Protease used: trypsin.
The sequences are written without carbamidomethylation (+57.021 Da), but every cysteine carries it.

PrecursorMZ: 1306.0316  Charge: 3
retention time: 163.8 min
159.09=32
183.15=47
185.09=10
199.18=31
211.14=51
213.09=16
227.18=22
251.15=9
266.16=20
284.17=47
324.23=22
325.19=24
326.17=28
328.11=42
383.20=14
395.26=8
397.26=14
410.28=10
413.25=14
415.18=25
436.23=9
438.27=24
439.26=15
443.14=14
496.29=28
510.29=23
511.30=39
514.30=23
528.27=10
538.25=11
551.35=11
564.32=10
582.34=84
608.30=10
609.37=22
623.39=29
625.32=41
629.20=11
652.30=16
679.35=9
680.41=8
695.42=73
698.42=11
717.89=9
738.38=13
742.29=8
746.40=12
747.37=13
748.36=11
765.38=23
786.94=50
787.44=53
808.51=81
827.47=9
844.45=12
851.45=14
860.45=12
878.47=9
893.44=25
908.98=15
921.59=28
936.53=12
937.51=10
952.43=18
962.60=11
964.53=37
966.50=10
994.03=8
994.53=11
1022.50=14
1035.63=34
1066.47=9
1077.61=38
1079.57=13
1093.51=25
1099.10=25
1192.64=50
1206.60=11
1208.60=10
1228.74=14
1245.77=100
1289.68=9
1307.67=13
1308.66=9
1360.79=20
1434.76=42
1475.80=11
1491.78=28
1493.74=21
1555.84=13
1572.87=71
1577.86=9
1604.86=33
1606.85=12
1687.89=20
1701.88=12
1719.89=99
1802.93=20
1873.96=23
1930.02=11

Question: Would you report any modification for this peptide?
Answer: No, nothing to report.

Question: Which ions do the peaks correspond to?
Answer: Imm-W (159.09) | int PL-28 (183.15) | int DP-28 (185.09) | a2 (199.18) | int PL (211.14) | int DP (213.09) | b2 (227.18) | int HI (251.15) | y2-18 (266.16) | y2 (284.17) | int PLL (324.23) | int PLN (325.19) | int LDP (326.17) | int DDP (328.11) | int PLLA (395.26) | y3 (397.26) | b3 (413.25) | int DLEG (415.18) | int ANIH (436.23) | int PLNI (438.27) | int DDPD (443.14) | b4-18 (496.29) | int PLLAD (510.29) | y4 (511.30) | b4 (514.30) | int PDDPL (538.25) | int PLNII (551.35) | y5 (582.34) | b5-18 (609.37) | y11(2+) (623.39) | int PLLADD (625.32) | int PDDPLN (652.30) | b6-18 (680.41) | y6 (695.42) | b6 (698.42) | b12(2+) (717.89) | b13(2+) (746.40) | y14(2+) (786.94) | y14(2+) isotope (787.44) | y7 (808.51) | b7 (827.47) | y15(2+) (844.45) | b15-18(2+) (851.45) | b15(2+) (860.45) | b16(2+) (908.98) | y8 (921.59) | a8 (936.53) | b8 (964.53) | y18(2+) (994.03) | y18(2+) isotope (994.53) | y9 (1035.63) | b9 (1077.61) | y20(2+) (1099.10) | b10 (1192.64) | y11-17 (1228.74) | y11 (1245.77) | y12 (1360.79) | b12 (1434.76) | b13 (1491.78) | y14-17 (1555.84) | y14 (1572.87) | b14 (1604.86) | y15 (1687.89) | y31(2+) (1701.88) | b15 (1719.89) | y16 (1802.93) | y17 (1873.96) | b17 (1930.02)

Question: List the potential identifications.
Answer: LIWTIAEHIDLEGLDPLLADDPDDPLNIIIANIHK
Confidence in the match: near certain, 99%

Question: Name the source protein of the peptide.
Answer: Protein TPLATE (TPLATE, F4J8D3), residues 587 to 621 (not unique: other genes encoding it, 1).

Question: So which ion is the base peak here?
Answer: Ion: y11. m/z: 1245.77. Corresponds to the last 11 residues (PLNIIIANIHK), charge 1+.